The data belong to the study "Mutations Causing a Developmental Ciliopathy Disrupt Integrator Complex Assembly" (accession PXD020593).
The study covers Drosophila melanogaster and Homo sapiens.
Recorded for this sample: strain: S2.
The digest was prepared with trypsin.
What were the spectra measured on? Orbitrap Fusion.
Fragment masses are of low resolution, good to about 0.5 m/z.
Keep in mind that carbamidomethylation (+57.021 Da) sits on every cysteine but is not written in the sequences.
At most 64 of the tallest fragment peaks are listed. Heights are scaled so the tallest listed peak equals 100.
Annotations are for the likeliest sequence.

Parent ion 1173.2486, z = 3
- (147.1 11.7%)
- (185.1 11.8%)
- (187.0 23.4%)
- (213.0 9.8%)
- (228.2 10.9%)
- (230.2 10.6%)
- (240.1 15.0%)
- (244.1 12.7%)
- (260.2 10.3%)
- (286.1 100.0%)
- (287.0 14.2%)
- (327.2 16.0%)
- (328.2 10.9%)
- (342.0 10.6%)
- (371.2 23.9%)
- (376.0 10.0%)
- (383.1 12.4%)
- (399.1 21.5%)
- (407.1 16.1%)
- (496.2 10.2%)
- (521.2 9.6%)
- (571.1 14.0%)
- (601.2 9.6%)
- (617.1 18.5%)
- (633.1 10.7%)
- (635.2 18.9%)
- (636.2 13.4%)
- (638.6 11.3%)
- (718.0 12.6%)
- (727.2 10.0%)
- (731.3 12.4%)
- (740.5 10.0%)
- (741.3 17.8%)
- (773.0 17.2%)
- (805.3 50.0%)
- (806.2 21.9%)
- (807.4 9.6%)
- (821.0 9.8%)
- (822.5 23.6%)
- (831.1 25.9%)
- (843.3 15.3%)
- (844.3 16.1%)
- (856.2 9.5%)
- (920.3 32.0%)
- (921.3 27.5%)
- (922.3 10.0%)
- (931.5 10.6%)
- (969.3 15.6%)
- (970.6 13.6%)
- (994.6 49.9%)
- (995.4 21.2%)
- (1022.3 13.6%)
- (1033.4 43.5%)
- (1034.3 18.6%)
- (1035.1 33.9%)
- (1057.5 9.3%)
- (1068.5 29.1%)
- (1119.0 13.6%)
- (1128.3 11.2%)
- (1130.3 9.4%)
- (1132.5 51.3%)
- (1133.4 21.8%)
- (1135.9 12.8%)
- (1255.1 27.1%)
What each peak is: 147.1 -> y1 | 260.2 -> y2 | 407.1 -> y3 | 521.2 -> y4 | 635.2 -> y5 | 805.3 -> y7 | 920.3 -> y8 | 1033.4 -> y9 | 1132.5 -> y10 | 843.3 -> y15++ | 187.0 -> b2 | 286.1 -> b3 | 399.1 -> b4 | 496.2 -> b5 | 740.5 -> b7 | 731.3 -> y6-NH3 | 806.2 -> y7 M+1 | 1034.3 -> y9 M+1 | 1133.4 -> y10 M+1
Assignment: EGVIPPFCDLLSCQDTQVINVVLDGLNNM[+15.9949]LK
Estimated probability: 99%
Elemental formula: C152H249N39O50S3 | Intensity explained: 41% | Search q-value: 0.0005 | Protein: Karyopherin alpha 3 (Kap-alpha3, O76522) | Location: 405-435 | Measured neutral mass: 3516.724 Da | Residues the ladder does not order: E1-G2, P6-F7, C8-T16, Q17-V21, G25-L26